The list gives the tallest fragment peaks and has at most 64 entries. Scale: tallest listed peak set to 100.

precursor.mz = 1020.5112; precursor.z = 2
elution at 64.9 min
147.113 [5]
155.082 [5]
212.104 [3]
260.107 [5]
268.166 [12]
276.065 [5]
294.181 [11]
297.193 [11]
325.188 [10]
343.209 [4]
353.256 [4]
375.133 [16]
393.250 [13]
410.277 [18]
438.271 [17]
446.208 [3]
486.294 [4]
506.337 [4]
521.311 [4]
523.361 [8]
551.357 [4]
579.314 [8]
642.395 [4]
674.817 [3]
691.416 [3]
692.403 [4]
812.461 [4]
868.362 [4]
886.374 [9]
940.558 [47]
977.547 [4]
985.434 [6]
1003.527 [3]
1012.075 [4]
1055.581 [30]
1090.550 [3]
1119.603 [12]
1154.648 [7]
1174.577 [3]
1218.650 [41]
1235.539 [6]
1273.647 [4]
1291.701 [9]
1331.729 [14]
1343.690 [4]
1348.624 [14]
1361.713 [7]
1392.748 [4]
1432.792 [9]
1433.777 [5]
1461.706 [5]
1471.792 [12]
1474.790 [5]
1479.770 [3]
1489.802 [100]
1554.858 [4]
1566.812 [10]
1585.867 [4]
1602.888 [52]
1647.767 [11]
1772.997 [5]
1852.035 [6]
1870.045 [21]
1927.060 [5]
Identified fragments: y1 +K = 147.113; y2 +F = 294.181; y3 +V = 393.250; y5 +AD = 579.314; y6 +I = 692.403; y9 +SYL = 1055.581; y10 +V = 1154.648; y11 +H = 1291.701; y12 +T = 1392.748; y14 +SS = 1566.812; b2 +VC(cam) = 260.107; b3 +D = 375.133; b8 = 886.374; b9 +V = 985.434; b11 +SY = 1235.539; b12 +L = 1348.624; b12^2+ = 674.817; b13 +I = 1461.706; b15 +AD = 1647.767; b8-H2O = 868.362
Interpretation: VC(cam)DVSSTHVSYLIADVFK
Confidence: secure, 99%
Modifications: carbamidomethylation on C2
Theoretical neutral mass: 2039.0034 Da
Mass error: +2.2 ppm
Intensity explained: 26%
Source protein: FprA family A-type flavoprotein (FUT82_13570, A0A0B7GWN0)
Protein positions: 290-307
Neutral mass: 2039.008 Da
Probable second peptide in the scan: LGPGLIGTIYDGIQRPLEK (2+, m/z 1020.58): b3 = 268.166; b4 = 325.188; b5 = 438.271; y4 = 486.294; b6 = 551.357; y5 = 642.395; y8 = 940.558; y10 = 1218.650; y11 = 1331.729; y13 = 1489.802; b15 = 1554.858; y14 = 1602.888; y16 = 1772.997; y17 = 1870.045; y18 = 1927.060

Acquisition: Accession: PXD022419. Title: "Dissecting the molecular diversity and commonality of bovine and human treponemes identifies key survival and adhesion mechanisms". Sample conditions: organism: Treponema phagedenis; material: cell pellet. The protease used was trypsin. Recorded on Q Exactive.